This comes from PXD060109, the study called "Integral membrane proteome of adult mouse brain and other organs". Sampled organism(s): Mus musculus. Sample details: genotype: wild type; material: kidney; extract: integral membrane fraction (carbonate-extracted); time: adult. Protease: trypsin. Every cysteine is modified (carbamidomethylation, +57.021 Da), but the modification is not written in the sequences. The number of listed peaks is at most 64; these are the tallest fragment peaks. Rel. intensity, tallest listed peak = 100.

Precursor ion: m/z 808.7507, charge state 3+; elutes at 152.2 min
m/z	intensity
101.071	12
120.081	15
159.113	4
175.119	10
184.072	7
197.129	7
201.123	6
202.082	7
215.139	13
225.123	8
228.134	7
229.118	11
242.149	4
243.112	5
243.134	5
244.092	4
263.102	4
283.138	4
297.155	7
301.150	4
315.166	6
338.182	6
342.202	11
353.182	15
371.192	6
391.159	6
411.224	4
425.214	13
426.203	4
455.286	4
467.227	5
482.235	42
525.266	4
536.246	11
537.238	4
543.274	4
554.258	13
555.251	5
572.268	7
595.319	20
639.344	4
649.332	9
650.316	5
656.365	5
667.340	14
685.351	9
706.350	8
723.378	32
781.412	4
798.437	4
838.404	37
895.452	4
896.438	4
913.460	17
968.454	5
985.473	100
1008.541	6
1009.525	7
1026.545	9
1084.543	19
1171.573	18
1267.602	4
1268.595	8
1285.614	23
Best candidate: ELQNSIIDLLNSVFDQLGSYR 0.99
Mods: none
Formula: C107H170N28O36
Mass error: -1.2 ppm
Backbone bonds with an ion: 18 of 20
Source protein: Kidney androgen-regulated protein (Kap, P61110)
Taxon: Mus musculus
Peak labels:
175.119: y1 +R
338.182: y2 +Y
425.214: y3 +S
482.235: y4 +G
595.319: y5 +L
723.378: y6 +Q
838.404: y7 +D
985.473: y8 +F
1084.543: y9 +V
1171.573: y10 +S
1285.614: y11 +N
243.134: b2 +EL
371.192: b3 +Q
572.268: b5 +NS
685.351: b6 +I
798.437: b7 +I
913.460: b8 +D
1026.545: b9 +L
706.350: y6-NH3
968.454: y8-NH3
1267.602: y11-H2O
1268.595: y11-NH3
225.123: b2-H2O
353.182: b3-H2O
467.227: b4-H2O
554.258: b5-H2O
667.340: b6-H2O
781.412: b7-NH3
895.452: b8-H2O
896.438: b8-NH3
1008.541: b9-H2O
1009.525: b9-NH3
215.139: a2
184.072: internal NS-H2O
201.123: internal SI
202.082: internal NS
228.134: internal LN
229.118: internal ID
242.149: internal LQ
244.092: internal DQ
263.102: internal FD
283.138: internal NSV-H2O
297.155: internal NSI-H2O
301.150: internal NSV
315.166: internal NSI
342.202: internal IID
391.159: internal FDQ
455.286: internal IIDL
101.071: immonium Q
120.081: immonium F